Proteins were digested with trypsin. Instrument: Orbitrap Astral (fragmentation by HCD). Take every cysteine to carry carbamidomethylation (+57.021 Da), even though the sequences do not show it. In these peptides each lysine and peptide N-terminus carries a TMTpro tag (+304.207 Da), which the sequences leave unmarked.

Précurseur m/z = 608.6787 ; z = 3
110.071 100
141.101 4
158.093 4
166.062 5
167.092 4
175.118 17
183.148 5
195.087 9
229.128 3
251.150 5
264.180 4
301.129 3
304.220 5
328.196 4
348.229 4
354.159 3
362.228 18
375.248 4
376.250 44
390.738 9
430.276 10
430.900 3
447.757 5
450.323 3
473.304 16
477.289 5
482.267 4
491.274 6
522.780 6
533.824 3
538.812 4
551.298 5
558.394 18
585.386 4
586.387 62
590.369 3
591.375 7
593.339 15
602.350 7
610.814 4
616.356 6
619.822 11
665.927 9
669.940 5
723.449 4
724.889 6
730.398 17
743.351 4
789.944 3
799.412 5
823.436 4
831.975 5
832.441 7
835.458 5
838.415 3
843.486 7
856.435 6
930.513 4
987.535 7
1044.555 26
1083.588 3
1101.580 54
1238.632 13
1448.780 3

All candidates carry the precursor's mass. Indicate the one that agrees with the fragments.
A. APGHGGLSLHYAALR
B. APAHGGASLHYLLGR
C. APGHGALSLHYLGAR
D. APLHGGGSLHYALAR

Pick D, APLHGGGSLHYALAR.

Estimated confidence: confident
Peaks accounted for:
110.071,Imm-H
158.093,y(1)-NH3
167.092,HG-CO internal
175.118,y(1)
195.087,HG internal
229.128,y(2)-NH3
251.150,LH internal
301.129,HY internal
362.228,b(4)++
376.250,b(1)
390.738,b(5)++
430.276,y(4)
447.757,b(7)++
473.304,b(2)
482.267,b(8)-H2O++
491.274,b(8)++
522.780,y(10)++
538.812,b(9)-H2O++
551.298,y(11)++
558.394,a(3)
586.387,b(3)
593.339,y(5)
610.814,y(12)-H2O++
619.822,y(12)++
723.449,b(4)
724.889,y(14)++
730.398,y(6)
789.944,b(13)++
843.486,y(7)
930.513,y(8)
987.535,y(9)
1044.555,y(10)
1101.580,y(11)
1238.632,y(12)
1448.780,y(14)